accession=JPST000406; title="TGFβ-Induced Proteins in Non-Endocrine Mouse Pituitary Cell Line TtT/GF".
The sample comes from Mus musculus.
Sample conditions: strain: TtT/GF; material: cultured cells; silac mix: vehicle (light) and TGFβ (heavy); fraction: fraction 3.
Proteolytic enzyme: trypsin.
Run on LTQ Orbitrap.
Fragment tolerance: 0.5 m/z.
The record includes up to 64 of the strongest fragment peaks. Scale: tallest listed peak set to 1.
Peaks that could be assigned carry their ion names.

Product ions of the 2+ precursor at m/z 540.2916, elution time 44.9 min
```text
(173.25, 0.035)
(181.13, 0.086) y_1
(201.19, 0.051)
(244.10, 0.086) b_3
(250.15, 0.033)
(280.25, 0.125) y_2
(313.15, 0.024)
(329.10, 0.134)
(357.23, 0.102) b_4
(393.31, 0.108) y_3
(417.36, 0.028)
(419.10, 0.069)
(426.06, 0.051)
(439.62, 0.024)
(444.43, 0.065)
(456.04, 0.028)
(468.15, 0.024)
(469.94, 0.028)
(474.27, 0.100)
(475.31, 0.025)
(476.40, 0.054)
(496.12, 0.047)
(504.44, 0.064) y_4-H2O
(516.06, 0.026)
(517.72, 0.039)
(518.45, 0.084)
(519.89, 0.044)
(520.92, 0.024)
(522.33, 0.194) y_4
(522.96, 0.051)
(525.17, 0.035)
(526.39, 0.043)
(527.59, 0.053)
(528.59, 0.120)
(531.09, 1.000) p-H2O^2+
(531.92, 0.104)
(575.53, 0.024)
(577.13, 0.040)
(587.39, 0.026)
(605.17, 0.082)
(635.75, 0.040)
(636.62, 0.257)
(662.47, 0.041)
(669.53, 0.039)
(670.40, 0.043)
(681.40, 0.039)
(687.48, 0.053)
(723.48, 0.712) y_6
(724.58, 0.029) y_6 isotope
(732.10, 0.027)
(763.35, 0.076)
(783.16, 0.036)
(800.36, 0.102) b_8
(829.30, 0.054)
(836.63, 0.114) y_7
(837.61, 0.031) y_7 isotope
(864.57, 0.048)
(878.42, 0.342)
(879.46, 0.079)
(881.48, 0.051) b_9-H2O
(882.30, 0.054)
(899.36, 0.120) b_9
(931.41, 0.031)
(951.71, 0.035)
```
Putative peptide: AGDLSNELVR(+6.02), probability 99%
Formula: C38[13C]6H76N14O17 | Theoretical neutral mass: 1078.5714 Da | Precursor mass error: -2.6 ppm | Share of listed intensity explained: 50% | Bond coverage: 6 of 9 | Protein match: Tensin-3 (Tns3, Q5SSZ5) | Measured neutral mass: 1078.569 Da | Residues the ladder does not order: A1-D3, S5-N6